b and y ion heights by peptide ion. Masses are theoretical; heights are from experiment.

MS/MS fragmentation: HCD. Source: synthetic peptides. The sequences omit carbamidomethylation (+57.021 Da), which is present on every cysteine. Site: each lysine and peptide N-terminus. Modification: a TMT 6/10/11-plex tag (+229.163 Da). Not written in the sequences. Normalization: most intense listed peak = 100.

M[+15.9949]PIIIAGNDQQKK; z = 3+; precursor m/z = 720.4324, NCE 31
367.270 4 y2 2+
376.276 26 y1
377.206 78 b1
431.300 7 y3 2+
495.329 100 y4 2+
552.843 7 y5 2+
587.342 7 b3
609.864 4 y6 2+
638.375 15 y7 2+
673.893 22 y8 2+
700.427 70 b4
730.435 19 y9 2+
733.534 7 y2
786.977 11 y10 2+
813.511 4 b5
884.548 4 b6
892.046 44 y12 2+

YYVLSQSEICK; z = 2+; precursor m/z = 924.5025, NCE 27
376.276 48 y1
393.234 95 b1
536.306 65 y2
556.297 78 b2
597.323 2 y8 2+
649.390 38 y3
655.365 100 b3
728.389 2 y10 2+
768.449 68 b4
778.433 16 y4
855.481 22 b5
865.465 35 y5
983.540 12 b6
993.524 15 y6
1070.572 6 b7
1080.556 44 y7
1193.640 28 y8
1199.615 10 b8
1292.708 13 y9
1312.699 7 b9
1455.771 10 y10
1472.729 2 b10

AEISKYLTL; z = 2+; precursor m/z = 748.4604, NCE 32
233.150 3 y2
301.207 18 b1
430.250 27 b2
494.316 24 b5 2+
543.334 11 b3
575.847 53 b6 2+
630.366 5 b4
632.389 100 b7 2+
682.913 65 b8 2+
866.555 3 y5
953.587 7 y6
1066.671 6 y7
1195.714 4 y8

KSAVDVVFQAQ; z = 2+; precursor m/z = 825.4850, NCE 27
147.076 8 y1
218.114 12 y2
346.172 7 y3
480.300 21 b5 2+
493.241 10 y4
529.834 19 b6 2+
579.368 49 b7 2+
587.428 2 b1
592.309 1 y5
652.903 42 b8 2+
691.377 1 y6
716.932 100 b9 2+
745.497 1 b3
752.450 72 b10 2+
844.566 4 b4
959.593 7 b5
1058.661 8 b6
1157.729 19 b7
1304.798 10 b8
1432.856 3 b9
1503.894 1 b10

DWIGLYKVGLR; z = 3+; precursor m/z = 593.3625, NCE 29
175.119 79 y1
345.197 50 b1
401.279 6 y5 2+
444.293 6 y4
482.811 7 y6 2+
531.276 19 b2
539.353 5 y7 2+
567.863 30 y8 2+
624.406 24 y9 2+
644.361 14 b3
667.897 59 b7 2+
701.382 18 b4
717.431 100 b8 2+
745.942 40 b9 2+
802.484 67 b10 2+
814.466 11 b5

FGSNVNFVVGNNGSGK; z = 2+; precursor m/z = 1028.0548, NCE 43
376.276 27 y1
377.239 51 b1
433.297 37 y2
434.260 30 b2
520.329 20 y3
521.292 38 b3
577.351 30 y4
635.335 100 b4
691.394 17 y5
734.403 36 b5
805.437 8 y6
848.446 77 b6
862.458 34 y7
961.526 16 y8
995.515 36 b7
1060.595 7 y9
1094.583 14 b8
1193.652 4 b9
1207.663 3 y10
1250.673 1 b10

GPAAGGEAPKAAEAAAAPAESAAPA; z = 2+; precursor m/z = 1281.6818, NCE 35
187.108 19 y2
258.145 3 y3
287.192 7 b1
384.244 1 b2
455.282 9 b3
526.319 10 b4
583.340 4 b5
640.362 3 b6
713.346 3 y8
718.917 11 b12 2+
769.404 19 b7
783.438 33 b13 2+
818.957 35 b14 2+
840.441 21 b8
854.475 59 b15 2+
889.994 86 b16 2+
925.512 100 b17 2+
974.039 2 b18 2+
1009.557 9 b19 2+
1074.078 13 b20 2+
1117.594 11 b21 2+
1153.113 10 b22 2+
1188.632 8 b23 2+
1294.752 3 b10
1365.789 3 b11
1436.826 2 b12
1565.869 3 b13
1636.906 2 b14
1707.943 3 b15
1778.980 3 b16
1850.017 3 b17

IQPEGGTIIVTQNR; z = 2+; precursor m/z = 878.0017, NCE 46
175.119 38 y1
289.162 11 y2
343.254 100 b1
417.220 10 y3
471.313 60 b2
518.268 13 y4
568.366 1 b3
617.337 7 y5
697.408 8 b4
730.421 6 y6
754.430 3 b5
811.451 9 b6
843.505 4 y7
912.499 15 b7
944.552 2 y8
1001.574 1 y9
1025.583 6 b8
1058.595 7 y10
1138.667 1 b9
1187.638 2 y11
1284.691 6 y12

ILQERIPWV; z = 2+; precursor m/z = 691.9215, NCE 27
304.166 10 y2
343.254 70 b1
401.218 89 y3
435.274 44 b5 2+
456.338 25 b2
491.816 73 b6 2+
514.302 14 y4
540.342 27 b7 2+
584.397 12 b3
633.382 100 b8 2+
670.404 33 y5
713.440 30 b4
799.446 11 y6
869.541 7 b5
927.505 17 y7
982.625 24 b6
1040.589 50 y8

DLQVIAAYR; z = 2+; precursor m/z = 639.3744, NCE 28
175.119 100 y1
338.182 6 y2
345.197 100 b1
409.219 9 y3
458.281 25 b2
480.257 11 y4
586.340 31 b3
593.341 28 y5
685.408 66 b4
692.409 21 y6
798.492 36 b5
820.468 25 y7
869.529 34 b6
933.552 43 y8
940.567 42 b7
1103.630 21 b8

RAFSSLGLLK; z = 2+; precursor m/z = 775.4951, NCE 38
376.276 100 y1
386.271 20 b1
430.294 10 y6 2+
457.308 4 b2
489.360 21 y2
602.444 7 y3
604.377 4 b3
659.465 17 y4
859.581 6 y6
948.546 8 b7
1061.630 9 b8
1093.682 7 y8
1164.719 16 y9
1174.715 12 b9

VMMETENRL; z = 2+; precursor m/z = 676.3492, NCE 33
329.239 67 b1
402.246 100 y3
460.279 38 b2
591.320 25 b3
610.802 74 b8 2+
632.336 46 y5
720.362 65 b4
761.379 17 y6
821.410 31 b5
892.419 28 y7
950.452 72 b6
1023.460 74 y8
1064.495 13 b7

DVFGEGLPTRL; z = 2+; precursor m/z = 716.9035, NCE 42
288.203 7 y2
345.197 100 b1
389.251 2 y3
444.266 40 b2
486.303 17 y4
591.334 22 b3
599.388 2 y5
648.355 21 b4
651.356 7 b10 2+
656.409 27 y6
777.398 24 b5
785.452 3 y7
834.419 62 b6
842.473 10 y8
947.504 19 b7
989.541 11 y9
1044.556 1 b8
1088.610 22 y10

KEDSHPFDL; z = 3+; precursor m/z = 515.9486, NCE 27
247.129 2 y2
394.197 1 y3
416.252 10 b3 2+
459.768 3 b4 2+
491.250 23 y4
528.298 100 b5 2+
576.824 1 b6 2+
650.359 2 b7 2+
707.872 3 b8 2+
715.341 1 y6